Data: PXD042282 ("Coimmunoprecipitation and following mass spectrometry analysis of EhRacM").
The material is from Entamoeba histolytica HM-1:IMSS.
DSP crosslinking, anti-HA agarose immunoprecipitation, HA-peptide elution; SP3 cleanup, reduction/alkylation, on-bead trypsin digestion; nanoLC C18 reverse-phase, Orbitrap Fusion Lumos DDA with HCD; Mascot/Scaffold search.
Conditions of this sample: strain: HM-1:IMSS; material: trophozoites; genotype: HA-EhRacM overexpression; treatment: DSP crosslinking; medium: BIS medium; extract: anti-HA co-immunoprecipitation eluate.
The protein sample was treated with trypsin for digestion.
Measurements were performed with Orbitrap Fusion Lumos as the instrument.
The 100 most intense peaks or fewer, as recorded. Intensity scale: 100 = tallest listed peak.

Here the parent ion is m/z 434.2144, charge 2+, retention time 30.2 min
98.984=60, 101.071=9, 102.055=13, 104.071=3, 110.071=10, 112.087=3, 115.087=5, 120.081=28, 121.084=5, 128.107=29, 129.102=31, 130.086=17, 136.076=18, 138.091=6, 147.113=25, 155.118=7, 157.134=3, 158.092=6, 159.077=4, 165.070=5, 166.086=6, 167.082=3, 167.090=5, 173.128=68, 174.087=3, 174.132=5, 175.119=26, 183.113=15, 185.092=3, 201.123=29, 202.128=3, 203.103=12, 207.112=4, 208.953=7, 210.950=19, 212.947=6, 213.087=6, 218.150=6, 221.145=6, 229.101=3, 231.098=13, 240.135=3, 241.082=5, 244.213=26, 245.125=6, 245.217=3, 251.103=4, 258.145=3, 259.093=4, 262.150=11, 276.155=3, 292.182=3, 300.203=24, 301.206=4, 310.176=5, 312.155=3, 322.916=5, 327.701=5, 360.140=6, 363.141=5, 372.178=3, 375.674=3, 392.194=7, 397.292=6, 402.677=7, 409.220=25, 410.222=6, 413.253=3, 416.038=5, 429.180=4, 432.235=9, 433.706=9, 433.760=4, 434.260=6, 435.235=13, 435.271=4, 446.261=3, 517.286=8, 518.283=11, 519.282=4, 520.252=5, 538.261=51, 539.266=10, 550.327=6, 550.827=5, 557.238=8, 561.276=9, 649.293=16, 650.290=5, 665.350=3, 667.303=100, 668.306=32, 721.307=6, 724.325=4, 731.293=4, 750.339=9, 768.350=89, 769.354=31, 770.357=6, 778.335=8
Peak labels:
y1: 175.119
y2: 262.150
y3: 409.220
y4: 538.261
y5: 667.303
y6: 768.350
b2: 201.123
y1-NH3: 158.092
y2-NH3: 245.125
y3-NH3: 392.194
y4-H2O: 520.252
y5-H2O: 649.293
y6-H2O: 750.339
y6-H2O++: 375.674
b2-H2O: 183.113
b3-H2O: 312.155
a2: 173.128
internal TE-CO: 203.103
internal TE-H2O: 213.087
internal TE: 231.098
internal EE-H2O: 241.082
internal EE: 259.093
internal TEE: 360.140
imm(E): 102.055
imm(R-NH3): 112.087
imm(F): 120.081
imm(F) 13C: 121.084
a2 13C: 174.132
b2 13C: 202.128
y3 13C: 410.222
y4 13C: 539.266
y5-H2O 13C: 650.290
y5 13C: 668.306
y6 13C: 769.354
y6 13C2: 770.357
Sequence: VTEEFSR
Match confidence: 99%
PTMs: none
Calculated monoisotopic mass: 866.4134 Da
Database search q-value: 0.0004
Species: Entamoeba histolytica
Precursor neutral mass: 866.414 Da
Residues the ladder does not order: none